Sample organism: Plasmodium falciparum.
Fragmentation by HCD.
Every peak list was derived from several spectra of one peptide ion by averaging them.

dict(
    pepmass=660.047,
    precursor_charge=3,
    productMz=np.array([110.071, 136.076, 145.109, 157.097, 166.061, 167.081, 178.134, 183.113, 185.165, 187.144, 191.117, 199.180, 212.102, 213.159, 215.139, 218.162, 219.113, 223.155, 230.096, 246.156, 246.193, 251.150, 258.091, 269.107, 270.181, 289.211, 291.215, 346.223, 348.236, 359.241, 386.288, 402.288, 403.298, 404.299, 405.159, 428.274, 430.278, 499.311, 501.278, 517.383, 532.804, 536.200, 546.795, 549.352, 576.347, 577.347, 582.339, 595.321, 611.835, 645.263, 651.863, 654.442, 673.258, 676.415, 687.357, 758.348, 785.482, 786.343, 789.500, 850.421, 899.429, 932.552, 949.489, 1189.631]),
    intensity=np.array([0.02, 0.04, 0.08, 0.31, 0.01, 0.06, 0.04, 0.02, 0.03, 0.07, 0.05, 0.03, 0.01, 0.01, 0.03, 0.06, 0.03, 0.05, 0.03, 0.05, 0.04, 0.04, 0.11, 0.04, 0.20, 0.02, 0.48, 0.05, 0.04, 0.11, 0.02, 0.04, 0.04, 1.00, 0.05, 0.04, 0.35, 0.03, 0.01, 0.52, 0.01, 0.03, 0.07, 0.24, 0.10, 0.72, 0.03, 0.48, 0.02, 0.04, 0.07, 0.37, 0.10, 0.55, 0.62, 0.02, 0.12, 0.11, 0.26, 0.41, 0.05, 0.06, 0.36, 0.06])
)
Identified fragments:
y1 +K[iTRAQ4plex] 291.215
y2 +L 404.299
y3 +I 517.383
y4 +H 654.442
y5 +M 785.482
y6 +F 932.552
y7++ +C[Carbamidomethyl] 546.795
y8 +P 1189.631
y8++ 595.321
y9++ +L 651.863
b1 +[iTRAQ4plex]-T 246.156
b2 +L 359.241
b3 +A 430.278
b4 +F 577.347
b5 +V 676.415
b6 +L 789.500
y2-H2O 386.288
a1 218.162
a3 402.288
a4 549.352
int. VL-CO 185.165
int. AF-CO 191.117
int. VL 213.159
int. AF 219.113
int. HI-CO 223.155
int. PC[Carbamidomethyl]-CO 230.096
int. HI 251.150
int. PC[Carbamidomethyl] 258.091
int. MH 269.107
int. PC[Carbamidomethyl]F 405.159
int. PC[Carbamidomethyl]FM 536.200
int. PC[Carbamidomethyl]FMH 673.258
int. PC[Carbamidomethyl]FMHI 786.343
immonium H 110.071
cleaved tag 145.109
Likeliest peptide: [iTRAQ4plex]-TLAFVLPC[Carbamidomethyl]FMHILK[iTRAQ4plex]
Certainty: near certain
Runners-up: none
PTMs: an iTRAQ 4-plex tag on the N-terminus, carbamidomethylation on C8 and an iTRAQ 4-plex tag on K14
Monoisotopic mass: 1977.1188 Da